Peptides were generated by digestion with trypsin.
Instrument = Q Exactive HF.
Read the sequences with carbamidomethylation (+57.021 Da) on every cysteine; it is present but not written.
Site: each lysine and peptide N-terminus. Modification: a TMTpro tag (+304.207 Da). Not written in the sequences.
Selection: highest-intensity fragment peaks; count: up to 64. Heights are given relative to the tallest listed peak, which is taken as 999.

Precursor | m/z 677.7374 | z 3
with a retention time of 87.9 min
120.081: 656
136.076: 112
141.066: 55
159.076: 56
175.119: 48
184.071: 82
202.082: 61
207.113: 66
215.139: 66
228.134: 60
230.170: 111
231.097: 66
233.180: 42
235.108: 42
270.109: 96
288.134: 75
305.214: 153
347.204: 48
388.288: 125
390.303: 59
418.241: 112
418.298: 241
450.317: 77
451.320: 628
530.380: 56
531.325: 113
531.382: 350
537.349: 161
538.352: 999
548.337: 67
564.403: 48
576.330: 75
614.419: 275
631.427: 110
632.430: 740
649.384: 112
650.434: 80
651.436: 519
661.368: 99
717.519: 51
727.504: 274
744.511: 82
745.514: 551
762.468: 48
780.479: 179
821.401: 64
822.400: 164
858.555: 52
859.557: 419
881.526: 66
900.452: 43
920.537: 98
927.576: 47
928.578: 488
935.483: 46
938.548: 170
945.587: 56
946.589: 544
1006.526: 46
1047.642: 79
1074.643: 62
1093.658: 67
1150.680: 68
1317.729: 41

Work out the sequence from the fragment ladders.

Since the precursor at m/z 677.7374 has charge 3+, its neutral mass is 2030.190 Da.

y series (read from the C-terminus; start 19.018, water plus a proton):
y1 451.320: +432.302 = K(+304.21)
y2 538.352: +87.032 = S
y3 651.436: +113.084 = L/I
y4 780.479: +129.043 = E
y5 881.526: +101.047 = T
y6 938.548: +57.022 = G
Step from the final y ion to the whole peptide (MH+): 1092.65 = a gap, not read here

The b series goes from the N-terminus, and its starting value is a proton (1.007):
b1 418.298: +417.291 = L/I with the terminal +304.21
b2 531.382: +113.084 = L/I
b3 632.430: +101.048 = T
b4 745.514: +113.084 = L/I
b5 859.557: +114.043 = N
b6 946.589: +87.032 = S
b7 1093.658: +147.069 = F
b8 1150.680: +57.022 = G

The peptide matched here is IITINSFGTELSK; its mass is calculated as 2030.191 Da. Note that the steps do not separate L from I.

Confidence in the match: 95%
Runners-up: IITLNSFGTELSK, probability 5%
Ion assignments (best match): F immonium (120.081); int(GT-H2O) (141.066); int(GT) (159.076); int(NS-H2O) (184.071); int(NS) (202.082); int(SF-CO) (207.113); int(IT) (215.139); int(IN) (228.134); int(TE) (231.097); int(SF) (235.108); cleaved tag (305.214); a1 (390.303); b1 (418.298); y1 (451.320); b2 (531.382); y2 (538.352); b3-H2O (614.419); b3 (632.430); y3 (651.436); a4 (717.519); b4-H2O (727.504); b4 (745.514); y4-H2O (762.468); y4 (780.479); b5 (859.557); y5 (881.526); y6-H2O (920.537); b6-H2O (928.578); y6 (938.548); b6 (946.589); b7 (1093.658); b8 (1150.680)